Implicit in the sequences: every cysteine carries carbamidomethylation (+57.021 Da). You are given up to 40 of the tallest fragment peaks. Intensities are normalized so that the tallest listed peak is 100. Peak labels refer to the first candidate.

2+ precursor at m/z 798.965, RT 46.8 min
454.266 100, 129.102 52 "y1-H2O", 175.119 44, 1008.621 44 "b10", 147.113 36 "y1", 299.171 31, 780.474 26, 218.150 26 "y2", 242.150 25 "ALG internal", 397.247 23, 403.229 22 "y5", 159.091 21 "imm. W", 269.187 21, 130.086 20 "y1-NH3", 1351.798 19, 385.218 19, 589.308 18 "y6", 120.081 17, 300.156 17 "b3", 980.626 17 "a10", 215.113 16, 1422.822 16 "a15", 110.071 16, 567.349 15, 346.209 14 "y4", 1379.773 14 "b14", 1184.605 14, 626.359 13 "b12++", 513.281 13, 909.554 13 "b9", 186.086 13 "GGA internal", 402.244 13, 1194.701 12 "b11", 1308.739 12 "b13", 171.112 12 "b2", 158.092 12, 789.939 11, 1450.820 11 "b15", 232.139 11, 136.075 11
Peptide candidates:
1) VAEVLRALGVWGGAAK: firm
PTMs: none
Chemical formula: C73H121N21O19
Calculated mass: 1595.9148 Da
Bonds covered: 9 of 15

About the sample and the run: Fragment ions were generated by HCD. Material: synthetic peptides.